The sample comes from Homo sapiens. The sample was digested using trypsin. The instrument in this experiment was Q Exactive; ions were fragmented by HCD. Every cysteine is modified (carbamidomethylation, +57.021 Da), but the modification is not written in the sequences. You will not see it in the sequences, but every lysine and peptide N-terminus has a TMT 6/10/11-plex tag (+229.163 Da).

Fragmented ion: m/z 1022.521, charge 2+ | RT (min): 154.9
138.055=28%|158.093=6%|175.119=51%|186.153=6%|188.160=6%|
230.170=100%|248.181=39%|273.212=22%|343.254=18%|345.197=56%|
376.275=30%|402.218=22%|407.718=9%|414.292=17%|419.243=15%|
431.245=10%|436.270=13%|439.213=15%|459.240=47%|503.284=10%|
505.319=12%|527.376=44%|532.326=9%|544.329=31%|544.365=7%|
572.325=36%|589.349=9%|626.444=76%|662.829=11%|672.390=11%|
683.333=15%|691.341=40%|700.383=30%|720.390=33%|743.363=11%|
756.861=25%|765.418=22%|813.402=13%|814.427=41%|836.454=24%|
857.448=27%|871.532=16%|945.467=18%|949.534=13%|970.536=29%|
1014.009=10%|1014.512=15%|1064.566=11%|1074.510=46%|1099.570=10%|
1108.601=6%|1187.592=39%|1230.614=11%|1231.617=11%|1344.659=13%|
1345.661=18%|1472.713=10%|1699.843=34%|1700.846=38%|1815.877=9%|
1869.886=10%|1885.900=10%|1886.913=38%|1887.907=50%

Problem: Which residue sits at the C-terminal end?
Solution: Arginine, i.e. R.

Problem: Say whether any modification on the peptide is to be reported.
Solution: No modification to report.

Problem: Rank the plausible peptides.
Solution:
- DGGLQNMELHGMIMLR | 0.99

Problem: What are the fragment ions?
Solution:
cleaved tag 230.170
b1 345.197
y1 175.119
b3 459.240
b8 1074.510
b6 814.427
b11++ 691.341
b9 1187.592
y15 isotope 1700.846
b4 572.325
y15 1699.843
y6 720.390
a4 544.329
b5 700.383
y8 970.536
y7 857.448
b12++ 756.861
b2 402.218
b7 945.467
y11 isotope 1345.661
y3 419.243
prec-NH3++ isotope 1014.512
LHGM internal 439.213
y11 1344.659
b13++ 813.402
y10 isotope 1231.617
y10 1230.614
a5 672.390
b10++ 662.829
y12 1472.713
y9 1099.570
prec-NH3++ 1014.009
a3 431.245
y4 532.326
y1-NH3 158.093

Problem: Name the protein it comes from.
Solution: Coatomer subunit delta (ARCN1, P48444), residues 289 to 304.

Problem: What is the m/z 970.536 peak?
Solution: The peak at m/z 970.536 belongs to y8, i.e. the last 8 residues (LHGMIMLR), charge 1+.

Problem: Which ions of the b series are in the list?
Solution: b1, b2, b3, b4, b5, b6, b7, b8, b9, b10, b11, b12 and b13.